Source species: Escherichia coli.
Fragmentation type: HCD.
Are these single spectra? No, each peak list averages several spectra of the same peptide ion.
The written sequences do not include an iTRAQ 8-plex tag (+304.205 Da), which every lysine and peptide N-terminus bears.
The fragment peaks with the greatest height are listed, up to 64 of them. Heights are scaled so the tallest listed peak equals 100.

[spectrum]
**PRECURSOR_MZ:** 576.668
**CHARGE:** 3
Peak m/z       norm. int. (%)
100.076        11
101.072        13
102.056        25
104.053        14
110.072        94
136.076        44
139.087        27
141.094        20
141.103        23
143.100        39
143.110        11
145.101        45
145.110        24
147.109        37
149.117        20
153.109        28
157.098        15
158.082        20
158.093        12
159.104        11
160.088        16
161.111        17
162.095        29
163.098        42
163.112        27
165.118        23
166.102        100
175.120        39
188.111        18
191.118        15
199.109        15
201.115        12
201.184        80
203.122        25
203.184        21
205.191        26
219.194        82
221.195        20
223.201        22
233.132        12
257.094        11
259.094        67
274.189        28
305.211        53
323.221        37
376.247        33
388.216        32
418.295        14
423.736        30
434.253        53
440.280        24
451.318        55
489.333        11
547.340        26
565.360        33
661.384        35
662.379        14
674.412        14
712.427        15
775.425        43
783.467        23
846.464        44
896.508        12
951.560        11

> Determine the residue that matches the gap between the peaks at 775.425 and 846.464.
For a gap of 71.039, the match is alanine (A), with residue mass 71.037.

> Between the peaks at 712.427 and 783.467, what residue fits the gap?
The gap equals 71.040 and corresponds to alanine (A), which has a residue mass of 71.037.

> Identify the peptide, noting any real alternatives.
ELNNAVAFNK 99%

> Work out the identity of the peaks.
451.318: y1 +K; 565.360: y2 +N; 712.427: y3 +F; 783.467: y4 +A; 434.253: b1 +E; 547.340: b2 +L; 661.384: b3 +N; 775.425: b4 +N; 846.464: b5 +A; 102.056: imm. E; 305.211: intact tag; 662.379: b3 iso1

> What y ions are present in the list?
y1, y2, y3 and y4.